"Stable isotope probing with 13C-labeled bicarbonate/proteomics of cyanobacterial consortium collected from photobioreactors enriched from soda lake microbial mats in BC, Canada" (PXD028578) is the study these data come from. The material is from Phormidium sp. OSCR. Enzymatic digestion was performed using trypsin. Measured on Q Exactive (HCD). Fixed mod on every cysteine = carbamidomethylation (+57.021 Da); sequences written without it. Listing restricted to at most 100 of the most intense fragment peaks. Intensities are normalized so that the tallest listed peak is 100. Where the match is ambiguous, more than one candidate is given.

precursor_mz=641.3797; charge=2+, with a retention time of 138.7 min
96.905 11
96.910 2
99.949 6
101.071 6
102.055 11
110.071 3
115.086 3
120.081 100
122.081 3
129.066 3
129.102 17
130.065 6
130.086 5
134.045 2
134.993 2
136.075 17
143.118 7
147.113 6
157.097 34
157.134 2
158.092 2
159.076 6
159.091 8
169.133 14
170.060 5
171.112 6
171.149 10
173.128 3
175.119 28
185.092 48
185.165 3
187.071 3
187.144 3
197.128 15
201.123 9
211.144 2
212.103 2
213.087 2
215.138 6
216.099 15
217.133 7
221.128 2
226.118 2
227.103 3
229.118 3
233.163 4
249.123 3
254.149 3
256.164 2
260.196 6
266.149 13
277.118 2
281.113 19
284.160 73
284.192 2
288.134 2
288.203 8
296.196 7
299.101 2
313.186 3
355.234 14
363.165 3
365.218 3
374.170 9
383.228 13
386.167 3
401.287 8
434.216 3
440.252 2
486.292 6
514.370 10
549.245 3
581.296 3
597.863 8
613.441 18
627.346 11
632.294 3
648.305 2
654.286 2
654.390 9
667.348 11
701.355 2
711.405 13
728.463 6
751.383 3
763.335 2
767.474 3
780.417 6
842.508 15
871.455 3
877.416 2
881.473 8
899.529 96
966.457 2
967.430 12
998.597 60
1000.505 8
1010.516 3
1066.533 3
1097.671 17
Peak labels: 175.119 -> y1 +R | 288.203 -> y2 +L | 401.287 -> y3 +I | 514.370 -> y4 +I | 613.441 -> y5 +V | 728.463 -> y6 +D | 842.508 -> y7 +N | 899.529 -> y8 +G | 998.597 -> y9 +V | 1097.671 -> y10 +V | 597.863 -> y11^2+ +P | 185.092 -> b2 +SP | 284.160 -> b3 +V | 383.228 -> b4 +V | 440.252 -> b5 +G | 881.473 -> b9 | 158.092 -> y1-NH3 | 266.149 -> b3-H2O | 365.218 -> b4-H2O | 157.097 -> a2 | 256.164 -> a3 | 355.234 -> a4 | 169.133 -> internal-PV-CO | 197.128 -> internal-PV | 296.196 -> internal-PVV | 386.167 -> internal-VGND
Proposed peptides:
1. SPVVGNDVIILR (prob. 99%)
Modifications: none; Calculated monoisotopic mass: 1280.7452 Da; Precursor error: -0.3 ppm; Explained intensity: 52%; Measured neutral mass: 1280.745 Da